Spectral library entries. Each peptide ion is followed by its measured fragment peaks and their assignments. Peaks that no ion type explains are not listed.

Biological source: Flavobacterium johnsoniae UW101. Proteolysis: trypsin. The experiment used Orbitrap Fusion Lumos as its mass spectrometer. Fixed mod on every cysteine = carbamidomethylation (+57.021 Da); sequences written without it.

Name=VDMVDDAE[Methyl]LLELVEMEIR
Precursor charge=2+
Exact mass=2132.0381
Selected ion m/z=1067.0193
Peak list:
  (175.118, 31) "y(1)"
  (215.102, 42) "b(2)"
  (219.079, 10) "DM-CO internal"
  (227.175, 11) "LL internal"
  (243.133, 13) "LE internal"
  (247.073, 18) "DM internal"
  (261.089, 10) "EM internal"
  (288.202, 59) "y(2)"
  (302.097, 11) "DDA internal"
  (330.128, 17) "VDD internal"
  (342.200, 8) "ELV internal"
  (346.141, 47) "b(3)"
  (356.216, 16) "LLE internal"
  (417.243, 15) "y(3)"
  (445.154, 17) "DDAE[Methyl] internal"
  (461.165, 11) "DMVD internal"
  (548.284, 33) "y(4)"
  (560.236, 8) "b(5)"
  (657.251, 9) "b(6)-H2O"
  (677.325, 38) "y(5)"
  (776.391, 35) "y(6)"
  (889.476, 65) "y(7)"
  (1000.515, 9) "y(8)-H2O"
  (1018.518, 72) "y(8)"
  (1131.600, 100) "y(9)"
  (1244.683, 73) "y(10)"
  (1387.741, 45) "y(11)"
  (1458.780, 30) "y(12)"
  (1573.798, 22) "y(13)"
  (1688.824, 33) "y(14)"
  (1787.905, 11) "y(15)"
Match confidence: 90%

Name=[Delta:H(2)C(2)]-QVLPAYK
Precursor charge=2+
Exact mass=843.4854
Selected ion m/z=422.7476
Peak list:
  (127.086, 29) "a(1)"
  (129.101, 22) "y(1)-H2O"
  (130.085, 16) "y(1)-NH3"
  (136.075, 25) "imm. Y"
  (141.101, 9) "PA-CO internal"
  (147.112, 28) "y(1)"
  (155.080, 2) "b(1)"
  (169.096, 43) "PA internal"
  (183.148, 4) "LP-CO internal"
  (211.143, 7) "LP internal"
  (226.154, 48) "a(2)"
  (237.122, 23) "b(2)-NH3"
  (239.636, 11) "y(4)++"
  (254.149, 31) "b(2)"
  (282.180, 14) "LPA internal"
  (292.164, 13) "y(2)-H2O"
  (296.178, 2) "y(5)++"
  (310.175, 69) "y(2)"
  (332.159, 27) "PAY internal"
  (350.206, 2) "b(3)-NH3"
  (367.232, 10) "b(3)"
  (381.211, 24) "y(3)"
  (445.241, 4) "LPAY internal"
  (460.252, 3) "y(4)-H2O"
  (464.282, 4) "b(4)"
  (478.263, 100) "y(4)"
  (591.346, 27) "y(5)"
Match confidence: 90%

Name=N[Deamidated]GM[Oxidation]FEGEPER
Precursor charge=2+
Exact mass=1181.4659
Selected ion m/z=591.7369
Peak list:
  (120.080, 9) "imm. F"
  (173.054, 17) "b(2)"
  (175.118, 26) "y(1)"
  (302.079, 22) "b(3)-H2O"
  (320.089, 45) "b(3)"
  (384.186, 18) "y(3)-NH3"
  (401.212, 72) "y(3)"
  (530.254, 12) "y(4)"
  (532.201, 6) "b(5)-CH4SO"
  (559.738, 20) "precursor-CH4SO++"
  (587.275, 100) "y(5)"
  (698.307, 14) "y(6)-H2O"
  (716.317, 71) "y(6)"
  (863.385, 97) "y(7)"
Match confidence: 98%